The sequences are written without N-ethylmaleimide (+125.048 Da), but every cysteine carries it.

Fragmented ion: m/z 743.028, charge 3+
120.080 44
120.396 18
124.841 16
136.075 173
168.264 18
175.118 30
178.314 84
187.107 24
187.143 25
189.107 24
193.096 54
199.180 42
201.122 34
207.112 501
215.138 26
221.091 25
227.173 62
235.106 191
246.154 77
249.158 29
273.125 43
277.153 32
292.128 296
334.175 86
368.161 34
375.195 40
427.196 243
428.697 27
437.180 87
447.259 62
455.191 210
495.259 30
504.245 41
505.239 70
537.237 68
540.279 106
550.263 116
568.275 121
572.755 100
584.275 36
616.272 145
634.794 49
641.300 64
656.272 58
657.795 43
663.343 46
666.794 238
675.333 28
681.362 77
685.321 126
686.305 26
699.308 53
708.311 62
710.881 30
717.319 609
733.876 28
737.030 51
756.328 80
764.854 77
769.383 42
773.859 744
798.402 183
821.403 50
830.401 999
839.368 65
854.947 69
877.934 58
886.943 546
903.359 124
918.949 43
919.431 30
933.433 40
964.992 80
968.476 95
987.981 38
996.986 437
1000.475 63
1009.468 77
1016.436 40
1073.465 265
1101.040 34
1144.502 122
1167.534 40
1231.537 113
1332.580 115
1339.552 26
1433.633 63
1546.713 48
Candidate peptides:
* SFGYIILTTSAGIM[+15.9949]DHEEAR	almost certain, 99%
PTMs: oxidation on M14
Chemical formula: C97H151N25O33S
Theoretical neutral mass: 2226.0627 Da
Intensity explained: 91%
Bond coverage: 18 of 19
Organism: Rhodotorula toruloides
Neutral mass: 2226.062 Da
Marked peaks:
mz,ion
830.401,y15++
773.859,y14++
717.319,y13++
886.943,y16++
207.112,a2+
996.986,y18++
292.128,b3+
1073.465,y9+
427.196,a4+
666.794,y12++
455.191,b4+
235.106,b2+
798.402,y15-CH4SO++
136.075,immonium Y
616.272,y11++
685.321,y13-CH4SO++
903.359,y7+
1144.502,y10+
568.275,b5+
550.263,b5-H2O+
1332.580,y12+
1231.537,y11+
540.279,a5+
572.755,y10++
968.476,y17++
437.180,b4-H2O+
334.175,GYI internal
756.328,y6+
964.992,y18-CH4SO++
681.362,b6+
1009.468,y9-CH4SO+
764.854,y14-H2O++
246.154,y2+
505.239,y9-CH4SO++
854.947,y16-CH4SO++
537.237,y9++
641.300,y5+
1433.633,y13+
447.259,GYII internal
708.311,y13-H2O++
227.173,II internal
877.934,y16-H2O++
193.096,GY-CO internal
737.030,precursor-H2O+++
821.403,y15-H2O++
634.794,y12-CH4SO++
1546.713,y14+
663.343,b6-H2O+
120.080,immonium F
657.795,y12-H2O++
199.180,II-CO internal
504.245,y4+
375.195,y3+
1167.534,y11-CH4SO+
1016.436,y8+
987.981,y18-H2O++
584.275,y11-CH4SO++
368.161,FGY internal
277.153,YI internal
175.118,y1+
249.158,YI-CO internal
215.138,LT internal
187.143,LT-CO internal
221.091,GY internal

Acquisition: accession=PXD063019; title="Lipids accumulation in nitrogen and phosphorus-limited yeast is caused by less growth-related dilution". The study's record names Yarrowia lipolytica and Rhodotorula toruloides. Conditions of this sample: strain: IFO0880; material: cells; method: label-free data-dependent acquisition, Orbitrap Fusion Lumos. The proteins underwent trypsin digestion. These are HCD spectra.